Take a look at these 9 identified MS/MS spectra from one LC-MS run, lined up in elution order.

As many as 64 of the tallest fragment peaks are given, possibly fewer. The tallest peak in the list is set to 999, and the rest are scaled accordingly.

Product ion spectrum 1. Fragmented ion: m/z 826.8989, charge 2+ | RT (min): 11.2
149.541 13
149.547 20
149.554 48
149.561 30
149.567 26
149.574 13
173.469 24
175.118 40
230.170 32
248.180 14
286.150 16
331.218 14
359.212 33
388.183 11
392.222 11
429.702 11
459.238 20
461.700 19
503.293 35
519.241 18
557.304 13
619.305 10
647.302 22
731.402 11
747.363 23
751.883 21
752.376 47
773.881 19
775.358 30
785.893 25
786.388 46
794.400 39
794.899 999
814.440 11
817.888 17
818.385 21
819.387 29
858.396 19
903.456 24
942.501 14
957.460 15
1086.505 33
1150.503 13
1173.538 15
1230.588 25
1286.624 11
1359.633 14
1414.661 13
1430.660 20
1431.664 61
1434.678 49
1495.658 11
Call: (tmt)-EC(cam)QQM(ox)VESLQR
P(correct): 90%
Annotated peaks: y1 175.12, cleaved tag 230.17, y2-NH3 286.15, a1 331.22, b1 359.21, y4 503.29, b2 519.24, a3 619.31, b3 647.30, y6 731.40, a4 747.36, b4 775.36, precursor-CH4SO^2+ 794.90, y7-CH4SO 814.44, precursor-H2O^2+ 817.89, precursor-NH3^2+ 818.39, b5-CH4SO 858.40, y8-CH4SO 942.50, b6-CH4SO 957.46, b7-CH4SO 1086.51, b7 1150.50, b8-CH4SO 1173.54, y10-CH4SO 1230.59, b9-CH4SO 1286.62

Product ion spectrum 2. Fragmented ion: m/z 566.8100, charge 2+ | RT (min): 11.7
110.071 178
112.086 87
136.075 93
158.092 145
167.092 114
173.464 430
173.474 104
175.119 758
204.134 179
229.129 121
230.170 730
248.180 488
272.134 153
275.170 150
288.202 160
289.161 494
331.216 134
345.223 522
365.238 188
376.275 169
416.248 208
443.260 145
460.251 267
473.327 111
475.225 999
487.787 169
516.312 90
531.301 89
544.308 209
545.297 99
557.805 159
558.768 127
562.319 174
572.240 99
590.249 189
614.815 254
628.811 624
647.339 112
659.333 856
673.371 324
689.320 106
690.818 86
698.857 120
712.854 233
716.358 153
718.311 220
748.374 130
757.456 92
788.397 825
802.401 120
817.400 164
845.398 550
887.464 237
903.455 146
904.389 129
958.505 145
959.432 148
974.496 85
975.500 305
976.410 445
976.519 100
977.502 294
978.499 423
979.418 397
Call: (tmt)-TLNDDVAR
P(correct): 99%
Annotated peaks: Imm-R-NH3 112.09, y1-NH3 158.09, y1 175.12, y2-NH3 229.13, cleaved tag 230.17, b1 331.22, y3 345.22, y4 460.25, precursor-H2O^2+ 557.81, b4 673.37, y6 689.32, b5 788.40, y7 802.40, b6 887.46, b7 958.51

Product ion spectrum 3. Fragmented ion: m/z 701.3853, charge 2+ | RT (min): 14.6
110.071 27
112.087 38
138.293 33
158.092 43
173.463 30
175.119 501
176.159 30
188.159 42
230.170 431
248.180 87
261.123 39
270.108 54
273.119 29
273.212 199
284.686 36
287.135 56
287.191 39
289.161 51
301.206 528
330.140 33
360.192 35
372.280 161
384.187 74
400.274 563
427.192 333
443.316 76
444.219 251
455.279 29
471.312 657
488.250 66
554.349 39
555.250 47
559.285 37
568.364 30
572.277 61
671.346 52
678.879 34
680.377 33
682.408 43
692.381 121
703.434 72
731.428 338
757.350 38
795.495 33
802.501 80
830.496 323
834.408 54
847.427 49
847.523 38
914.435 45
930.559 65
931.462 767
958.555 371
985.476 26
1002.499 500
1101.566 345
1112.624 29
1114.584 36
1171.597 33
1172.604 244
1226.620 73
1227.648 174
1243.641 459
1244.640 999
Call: (tmt)-AVAPYVQPGDR
P(correct): 99%
Annotated peaks: Imm-R-NH3 112.09, y1-NH3 158.09, y1 175.12, cleaved tag 230.17, int. PY 261.12, int. PGD 270.11, y2-NH3 273.12, a1 273.21, b1 301.21, y3-NH3 330.14, int. PYV 360.19, a2 372.28, b2 400.27, y4-NH3 427.19, a3 443.32, y4 444.22, b3 471.31, int. PYVQ 488.25, y5-NH3 555.25, b4 568.36, y5 572.28, y6 671.35, precursor-H2O^2+ 692.38, a5 703.43, b5 731.43, a6 802.50, b6 830.50, y7 834.41, y8-NH3 914.44, a7 930.56, y8 931.46, b7 958.56, y9-NH3 985.48, y9 1002.50, y10 1101.57, b9 1112.62, b10 1227.65
Probably co-isolated: (tmt)-GPAVGALTSENR (2+, m/z 700.89): y2 289.16, b3 455.28, b4 554.35, b6 682.41, b7 795.50, y8 847.43, y11 1114.58

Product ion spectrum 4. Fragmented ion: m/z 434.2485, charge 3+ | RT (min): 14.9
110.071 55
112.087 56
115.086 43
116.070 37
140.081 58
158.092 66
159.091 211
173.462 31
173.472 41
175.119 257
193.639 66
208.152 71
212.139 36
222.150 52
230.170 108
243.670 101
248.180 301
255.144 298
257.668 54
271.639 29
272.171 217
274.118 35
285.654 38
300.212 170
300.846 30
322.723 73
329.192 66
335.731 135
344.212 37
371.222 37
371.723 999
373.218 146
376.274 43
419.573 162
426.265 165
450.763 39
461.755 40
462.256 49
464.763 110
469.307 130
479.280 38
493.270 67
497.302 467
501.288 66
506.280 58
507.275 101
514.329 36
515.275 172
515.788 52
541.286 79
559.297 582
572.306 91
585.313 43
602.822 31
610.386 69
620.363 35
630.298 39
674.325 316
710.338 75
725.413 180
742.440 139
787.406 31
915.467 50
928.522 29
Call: (tmt)-RGAIDWTPR
P(correct): 99%
Annotated peaks: Imm-R-NH3 112.09, y1-NH3 158.09, Imm-W 159.09, y1 175.12, b1^2+ 193.64, b2^2+ 222.15, cleaved tag 230.17, y2-NH3 255.14, b3^2+ 257.67, y4-NH3^2+ 271.64, y2 272.17, b5^2+ 371.72, y3 373.22, b2-NH3 426.27, b6^2+ 464.76, b3-NH3 497.30, b7-H2O^2+ 506.28, b3 514.33, y4-H2O 541.29, y4 559.30, b4-NH3 610.39, y5 674.33, b5-NH3 725.41, b5 742.44, y6 787.41, y8 915.47, b6 928.52

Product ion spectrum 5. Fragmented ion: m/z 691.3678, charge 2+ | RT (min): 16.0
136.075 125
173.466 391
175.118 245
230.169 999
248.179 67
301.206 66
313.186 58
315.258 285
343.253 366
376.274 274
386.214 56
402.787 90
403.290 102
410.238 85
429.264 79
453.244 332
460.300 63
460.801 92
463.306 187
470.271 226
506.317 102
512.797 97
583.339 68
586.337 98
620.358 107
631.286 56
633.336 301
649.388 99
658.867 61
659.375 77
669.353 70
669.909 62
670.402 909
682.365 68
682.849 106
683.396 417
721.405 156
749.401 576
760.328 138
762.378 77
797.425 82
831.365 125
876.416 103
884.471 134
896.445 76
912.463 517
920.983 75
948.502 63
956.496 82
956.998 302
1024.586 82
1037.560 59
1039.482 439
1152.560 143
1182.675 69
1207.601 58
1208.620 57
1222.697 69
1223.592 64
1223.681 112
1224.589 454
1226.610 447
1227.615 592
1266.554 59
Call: (tmt)-IYNEYPPTR
P(correct): 99%
Annotated peaks: Imm-Y 136.08, y1 175.12, cleaved tag 230.17, a1 315.26, b1 343.25, y4-NH3 453.24, y4 470.27, b2 506.32, b3 620.36, y5 633.34, precursor-H2O^2+ 682.37, precursor-NH3^2+ 682.85, a4 721.41, b4 749.40, y6 762.38, y7 876.42, a5 884.47, b5 912.46, y8 1039.48

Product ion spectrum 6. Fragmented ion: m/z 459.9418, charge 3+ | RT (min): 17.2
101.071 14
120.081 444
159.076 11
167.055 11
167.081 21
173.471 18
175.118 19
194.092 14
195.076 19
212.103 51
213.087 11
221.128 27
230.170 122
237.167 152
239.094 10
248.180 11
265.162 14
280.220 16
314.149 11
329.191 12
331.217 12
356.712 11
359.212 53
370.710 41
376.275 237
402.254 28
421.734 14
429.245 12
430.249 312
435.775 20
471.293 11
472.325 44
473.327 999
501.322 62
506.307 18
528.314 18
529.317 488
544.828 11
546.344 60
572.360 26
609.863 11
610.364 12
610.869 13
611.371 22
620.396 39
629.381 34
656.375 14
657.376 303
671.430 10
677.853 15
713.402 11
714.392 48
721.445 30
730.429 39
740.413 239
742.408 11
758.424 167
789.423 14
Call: (tmt)-EAVQTFPK(tmt)
P(correct): 99%
Annotated peaks: Imm-Q 101.07, Imm-F 120.08, cleaved tag 230.17, y2^2+ 237.17, a1 331.22, b1 359.21, y1 376.28, a2 402.25, b2 430.25, y2 473.33, a3 501.32, b3 529.32, y3 620.40, a4 629.38, b4 657.38, y4 721.45, a5 730.43, b5-H2O 740.41, b5 758.42

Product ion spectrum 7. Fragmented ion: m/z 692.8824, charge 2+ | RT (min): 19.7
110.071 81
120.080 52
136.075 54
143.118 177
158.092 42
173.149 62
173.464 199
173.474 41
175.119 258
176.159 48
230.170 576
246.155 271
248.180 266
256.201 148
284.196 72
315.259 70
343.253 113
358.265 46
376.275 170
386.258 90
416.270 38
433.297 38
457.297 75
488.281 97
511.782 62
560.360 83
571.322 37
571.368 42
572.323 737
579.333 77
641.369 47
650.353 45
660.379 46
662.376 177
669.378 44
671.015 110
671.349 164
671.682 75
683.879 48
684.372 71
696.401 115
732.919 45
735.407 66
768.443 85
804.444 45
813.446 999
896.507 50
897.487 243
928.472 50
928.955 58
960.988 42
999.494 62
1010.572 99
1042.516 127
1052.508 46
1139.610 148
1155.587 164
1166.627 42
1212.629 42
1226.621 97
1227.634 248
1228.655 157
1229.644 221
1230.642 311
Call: (tmt)-INDPVELEAR
P(correct): 99%
Annotated peaks: y1-NH3 158.09, y1 175.12, cleaved tag 230.17, y2 246.16, a1 315.26, b1 343.25, b2 457.30, y4 488.28, b3 572.32, b4 669.38, precursor-H2O^2+ 683.88, precursor-NH3^2+ 684.37, b5 768.44, y7 813.45, b6 897.49, y8 928.47, b7 1010.57, y9 1042.52, b8 1139.61

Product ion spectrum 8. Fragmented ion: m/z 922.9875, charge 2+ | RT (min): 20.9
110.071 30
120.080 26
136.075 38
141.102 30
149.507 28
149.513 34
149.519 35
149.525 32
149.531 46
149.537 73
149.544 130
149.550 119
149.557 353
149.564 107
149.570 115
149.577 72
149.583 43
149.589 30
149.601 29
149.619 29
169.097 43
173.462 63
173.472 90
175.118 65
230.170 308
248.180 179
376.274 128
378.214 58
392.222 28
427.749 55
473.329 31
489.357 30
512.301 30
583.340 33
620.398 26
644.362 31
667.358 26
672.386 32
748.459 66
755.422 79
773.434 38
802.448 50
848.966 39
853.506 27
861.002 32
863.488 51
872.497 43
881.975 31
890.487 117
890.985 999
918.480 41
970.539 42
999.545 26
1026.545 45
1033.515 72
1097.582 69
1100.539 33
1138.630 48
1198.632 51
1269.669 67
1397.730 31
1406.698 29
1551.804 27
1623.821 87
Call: (tmt)-M(ox)AQATAYDQMLK(tmt)
P(correct): 90%
Annotated peaks: Imm-Y 136.08, cleaved tag 230.17, y1 376.27, y2 489.36, b3-CH4SO 512.30, b4-CH4SO 583.34, y3 620.40, y4 748.46, b6-CH4SO 755.42, y5 863.49, precursor-CH4SO^2+ 890.99, b7-CH4SO 918.48, y6 1026.55, b8-CH4SO 1033.52, y7 1097.58, y8 1198.63, y9 1269.67, y10 1397.73

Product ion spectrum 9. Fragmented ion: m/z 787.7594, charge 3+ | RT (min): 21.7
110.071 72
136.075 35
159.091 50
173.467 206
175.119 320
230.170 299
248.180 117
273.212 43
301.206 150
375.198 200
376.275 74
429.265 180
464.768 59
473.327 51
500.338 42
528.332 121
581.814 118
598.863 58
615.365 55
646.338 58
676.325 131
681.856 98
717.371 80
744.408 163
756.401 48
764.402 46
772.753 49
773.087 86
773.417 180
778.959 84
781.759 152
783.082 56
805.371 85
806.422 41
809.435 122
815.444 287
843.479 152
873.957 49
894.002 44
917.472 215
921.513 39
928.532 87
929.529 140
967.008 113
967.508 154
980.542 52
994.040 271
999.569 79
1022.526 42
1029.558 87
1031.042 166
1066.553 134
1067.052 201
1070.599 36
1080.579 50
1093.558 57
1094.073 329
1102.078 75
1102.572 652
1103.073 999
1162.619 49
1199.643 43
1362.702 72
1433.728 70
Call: (tmt)-AQVSEAIAAEK(tmt)ETAEAER
P(correct): 99%
Annotated peaks: y1 175.12, cleaved tag 230.17, a1 273.21, b1 301.21, y3 375.20, b2 429.27, a3 500.34, b3 528.33, y8^2+ 581.81, b4 615.37, y9^2+ 646.34, y6 676.33, y10^2+ 681.86, y11^2+ 717.37, b5 744.41, b11^2+ 778.96, precursor-H2O^3+ 781.76, y7 805.37, y13^2+ 809.44, b6 815.44, b12^2+ 843.48, y14^2+ 873.96, b13^2+ 894.00, y15^2+ 917.47, b7 928.53, b14^2+ 929.53, y16^2+ 967.01, y16^2+ 13C 967.51, b15^2+ 994.04, b8 999.57, y17-NH3^2+ 1022.53, b16^2+ 1029.56, y17^2+ 1031.04, b9 1070.60, b17^2+ 1094.07, y8 1162.62, b10 1199.64, y10 1362.70, y11 1433.73

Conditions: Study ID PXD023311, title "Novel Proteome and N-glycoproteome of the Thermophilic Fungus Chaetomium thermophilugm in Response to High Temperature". Sample origin: Thermochaetoides thermophila. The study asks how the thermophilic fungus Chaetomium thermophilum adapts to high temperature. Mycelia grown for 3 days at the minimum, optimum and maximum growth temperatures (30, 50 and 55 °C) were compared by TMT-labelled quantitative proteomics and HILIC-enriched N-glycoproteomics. Sample conditions: strain: CGMCC 3.17990; material: mycelium; medium: CCM medium; time: 3 days growth; temperature: 30, 50 and 55 °C mixed in one TMT set; fraction: 4. The digest was prepared with trypsin. MS2 spectra: HCD, acquired on Q Exactive Plus.